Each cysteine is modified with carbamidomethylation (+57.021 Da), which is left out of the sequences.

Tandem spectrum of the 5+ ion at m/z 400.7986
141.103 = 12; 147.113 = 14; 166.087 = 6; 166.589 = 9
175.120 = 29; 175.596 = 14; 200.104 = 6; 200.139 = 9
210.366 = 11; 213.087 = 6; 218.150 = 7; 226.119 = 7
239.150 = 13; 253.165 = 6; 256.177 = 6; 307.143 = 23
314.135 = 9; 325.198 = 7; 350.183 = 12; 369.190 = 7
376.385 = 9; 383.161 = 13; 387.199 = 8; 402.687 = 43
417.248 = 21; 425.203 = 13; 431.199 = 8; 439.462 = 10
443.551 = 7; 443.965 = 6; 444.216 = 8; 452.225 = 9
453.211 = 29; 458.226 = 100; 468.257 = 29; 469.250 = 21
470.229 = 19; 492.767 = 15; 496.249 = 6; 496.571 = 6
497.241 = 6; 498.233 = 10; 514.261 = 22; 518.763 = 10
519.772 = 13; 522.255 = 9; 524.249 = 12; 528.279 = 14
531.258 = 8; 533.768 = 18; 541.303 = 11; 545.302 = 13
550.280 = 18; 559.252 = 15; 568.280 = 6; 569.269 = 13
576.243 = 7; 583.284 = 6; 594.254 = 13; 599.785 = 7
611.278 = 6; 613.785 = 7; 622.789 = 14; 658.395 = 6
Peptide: NLREDVRPDTPRDECK (very high)
Intensity explained: 40%
Ion assignments: 458.23 -> y11^3+, 402.69 -> y6^2+, 468.26 -> internal DVRP, 453.21 -> y7^2+, 307.14 -> y2, 514.26 -> internal LRED, 559.25 -> y9^2+, 147.11 -> y1, 425.20 -> y10^3+, 498.23 -> internal PRDE, 200.14 -> a2, 314.14 -> internal PDT, 369.19 -> internal RPD, 496.25 -> b4-17, 496.57 -> y12^3+, 611.28 -> b5-17

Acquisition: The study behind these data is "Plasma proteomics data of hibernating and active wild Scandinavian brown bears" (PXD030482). Species sampled: Ursus arctos arctos. Sample conditions: material: blood plasma (EDTA); extract: 50K MWCO filter permeate. The protease here was trypsin. Spectra were acquired by HCD fragmentation; the instrument was Q Exactive HF.